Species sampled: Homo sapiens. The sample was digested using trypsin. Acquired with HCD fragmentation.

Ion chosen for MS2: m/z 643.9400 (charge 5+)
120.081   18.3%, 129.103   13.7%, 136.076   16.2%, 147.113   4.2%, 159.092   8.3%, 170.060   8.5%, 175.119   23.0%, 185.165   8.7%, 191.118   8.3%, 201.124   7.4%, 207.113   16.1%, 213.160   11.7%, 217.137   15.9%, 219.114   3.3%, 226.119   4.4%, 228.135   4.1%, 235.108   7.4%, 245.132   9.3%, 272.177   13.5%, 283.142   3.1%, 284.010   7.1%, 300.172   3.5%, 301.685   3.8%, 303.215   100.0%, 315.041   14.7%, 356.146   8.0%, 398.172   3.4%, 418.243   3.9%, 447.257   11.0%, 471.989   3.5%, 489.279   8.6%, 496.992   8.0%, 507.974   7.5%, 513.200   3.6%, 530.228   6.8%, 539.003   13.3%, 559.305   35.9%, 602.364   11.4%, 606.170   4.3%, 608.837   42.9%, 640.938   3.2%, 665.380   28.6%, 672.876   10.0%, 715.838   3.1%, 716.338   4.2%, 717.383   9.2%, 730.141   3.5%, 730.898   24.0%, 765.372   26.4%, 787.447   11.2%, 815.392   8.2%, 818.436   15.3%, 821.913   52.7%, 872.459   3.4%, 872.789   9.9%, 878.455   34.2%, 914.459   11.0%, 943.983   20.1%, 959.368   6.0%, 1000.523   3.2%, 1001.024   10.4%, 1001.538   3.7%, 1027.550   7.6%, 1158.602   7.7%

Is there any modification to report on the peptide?
Nope.

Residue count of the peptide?
The peptide is 28 residues long.

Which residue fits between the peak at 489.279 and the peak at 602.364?
Gap 113.085: leucine or isoleucine (L/I), residue mass 113.084.

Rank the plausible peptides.
WIDDVRTERGSDVIIMLVGNKTDLADKR, firm

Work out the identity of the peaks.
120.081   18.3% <unknown>, 129.103   13.7% <unknown>, 136.076   16.2% <unknown>, 147.113   4.2% <unknown>, 159.092   8.3% <imm(W)>, 170.060   8.5% <unknown>, 175.119   23.0% <y1>, 185.165   8.7% <internal VI-28>, 191.118   8.3% <unknown>, 201.124   7.4% <unknown>, 207.113   16.1% <unknown>, 213.160   11.7% <internal VI>, 217.137   15.9% <internal IM-28>, 219.114   3.3% <unknown>, 226.119   4.4% <unknown>, 228.135   4.1% <unknown>, 235.108   7.4% <unknown>, 245.132   9.3% <internal IM>, 272.177   13.5% <a2>, 283.142   3.1% <unknown>, 284.010   7.1% <unknown>, 300.172   3.5% <b2>, 301.685   3.8% <y5^2>, 303.215   100.0% <y2>, 315.041   14.7% <unknown>, 356.146   8.0% <unknown>, 398.172   3.4% <unknown>, 418.243   3.9% <y3>, 447.257   11.0% <unknown>, 471.989   3.5% <unknown>, 489.279   8.6% <y4>, 496.992   8.0% <unknown>, 507.974   7.5% <unknown>, 513.200   3.6% <unknown>, 530.228   6.8% <b4>, 539.003   13.3% <unknown>, 559.305   35.9% <y10^2>, 602.364   11.4% <y5>, 606.170   4.3% <unknown>, 608.837   42.9% <y11^2>, 640.938   3.2% <unknown>, 665.380   28.6% <y12^2>, 672.876   10.0% <unknown>, 715.838   3.1% <b12^2>, 716.338   4.2% <b12^2 isotope>, 717.383   9.2% <y6>, 730.141   3.5% <unknown>, 730.898   24.0% <y13^2>, 765.372   26.4% <b13^2>, 787.447   11.2% <y14^2>, 815.392   8.2% <unknown>, 818.436   15.3% <y7>, 821.913   52.7% <b14^2>, 872.459   3.4% <unknown>, 872.789   9.9% <unknown>, 878.455   34.2% <b15^2>, 914.459   11.0% <unknown>, 943.983   20.1% <b16^2>, 959.368   6.0% <unknown>, 1000.523   3.2% <b17^2>, 1001.024   10.4% <unknown>, 1001.538   3.7% <unknown>, 1027.550   7.6% <unknown>, 1158.602   7.7% <unknown>

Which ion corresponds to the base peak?
That's y2 at m/z 303.215, in other words the last 2 residues (KR), charge 1+.

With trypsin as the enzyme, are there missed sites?
4, C-terminal to R6, R9, K21 and K27.